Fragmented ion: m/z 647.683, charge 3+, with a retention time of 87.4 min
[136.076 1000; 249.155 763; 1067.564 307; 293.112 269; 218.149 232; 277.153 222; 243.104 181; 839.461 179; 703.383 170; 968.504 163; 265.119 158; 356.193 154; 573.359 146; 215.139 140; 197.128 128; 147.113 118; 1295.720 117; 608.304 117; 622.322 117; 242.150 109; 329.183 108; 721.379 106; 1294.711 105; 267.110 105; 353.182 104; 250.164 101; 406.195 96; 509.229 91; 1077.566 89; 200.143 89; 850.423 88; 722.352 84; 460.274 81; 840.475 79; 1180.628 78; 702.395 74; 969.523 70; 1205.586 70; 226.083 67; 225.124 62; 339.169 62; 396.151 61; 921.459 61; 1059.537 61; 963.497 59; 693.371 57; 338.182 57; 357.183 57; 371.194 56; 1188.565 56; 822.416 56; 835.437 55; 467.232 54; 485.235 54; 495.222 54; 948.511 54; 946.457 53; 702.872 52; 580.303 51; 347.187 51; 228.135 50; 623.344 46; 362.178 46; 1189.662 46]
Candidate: IYEIQNIVEHELLEAK (secure)
Molecular formula: C88H141N21O28
Explained intensity: 64%
From protein: Anaerobic ribonucleoside-triphosphate reductase (nrdD, A0A0H2ZR20)
Location: 74-89
Order taken from the database: I1-Y2, I4-Q5, N6-I7
Peak assignments:
- immonium Y, 136.08
- y1+, 147.11
- y2+, 218.15
- internal NI, 228.14
- internal IQ, 242.15
- a2+, 249.16
- internal YE-CO, 265.12
- internal EH, 267.11
- b2+, 277.15
- internal YE, 293.11
- y3-H2O+, 329.18
- y3+, 347.19
- internal EIQ-H2O, 353.18
- internal IQN, 356.19
- internal EIQ, 371.19
- internal EHE, 396.15
- b3+, 406.20
- y4+, 460.27
- internal EIQN, 485.24
- internal EHEL, 509.23
- y5+, 573.36
- y6+, 702.40
- y12-H2O++, 702.87
- y7+, 839.46
- y8+, 968.50
- y9+, 1067.56
- y11+, 1294.71
- y11+ isotope, 1295.72

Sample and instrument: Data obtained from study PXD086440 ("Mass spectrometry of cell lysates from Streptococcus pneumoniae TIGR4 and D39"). The study's record names Streptococcus pneumoniae TIGR4 and Streptococcus pneumoniae D39. Experimental condition: strain: TIGR4; genotype: wild type; material: cell lysate; extract: size-exclusion fractions 4-5, >10 kDa, SDS-PAGE band. enzyme=trypsin. Run on Q Exactive HF.